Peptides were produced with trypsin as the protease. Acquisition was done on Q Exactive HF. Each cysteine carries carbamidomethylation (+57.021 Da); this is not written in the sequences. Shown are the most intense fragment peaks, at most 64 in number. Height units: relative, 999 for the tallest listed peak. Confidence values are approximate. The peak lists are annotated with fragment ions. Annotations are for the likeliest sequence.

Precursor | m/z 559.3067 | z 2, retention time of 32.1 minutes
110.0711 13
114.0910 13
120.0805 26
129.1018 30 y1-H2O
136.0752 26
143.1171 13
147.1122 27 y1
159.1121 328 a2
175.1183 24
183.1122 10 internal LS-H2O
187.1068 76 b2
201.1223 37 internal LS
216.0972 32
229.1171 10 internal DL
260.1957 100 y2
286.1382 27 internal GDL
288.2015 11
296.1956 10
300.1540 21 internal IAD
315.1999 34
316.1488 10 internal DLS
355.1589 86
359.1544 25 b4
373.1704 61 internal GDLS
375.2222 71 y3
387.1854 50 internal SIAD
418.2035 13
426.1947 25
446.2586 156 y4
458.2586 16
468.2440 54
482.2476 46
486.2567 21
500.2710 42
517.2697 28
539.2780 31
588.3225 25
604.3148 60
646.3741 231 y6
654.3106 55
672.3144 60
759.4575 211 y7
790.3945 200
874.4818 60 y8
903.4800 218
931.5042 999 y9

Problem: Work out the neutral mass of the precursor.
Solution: The expression (m/z − 1.00728) × 2 evaluates to 1116.599 Da.

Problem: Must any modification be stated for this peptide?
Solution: None to report.

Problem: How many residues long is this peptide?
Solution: The peptide has 11 residues.

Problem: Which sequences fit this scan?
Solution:
* SVGDLSIADLK, confident

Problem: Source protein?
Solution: Phosphoglycerate kinase (A6XGS2, Polytomella parva), residues 40 to 50.

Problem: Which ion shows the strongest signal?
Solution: m/z 931.5042 = y9; the last 9 residues (GDLSIADLK), charge 1+.

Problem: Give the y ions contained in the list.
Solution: y1, y2, y3, y4, y6, y7, y8 and y9.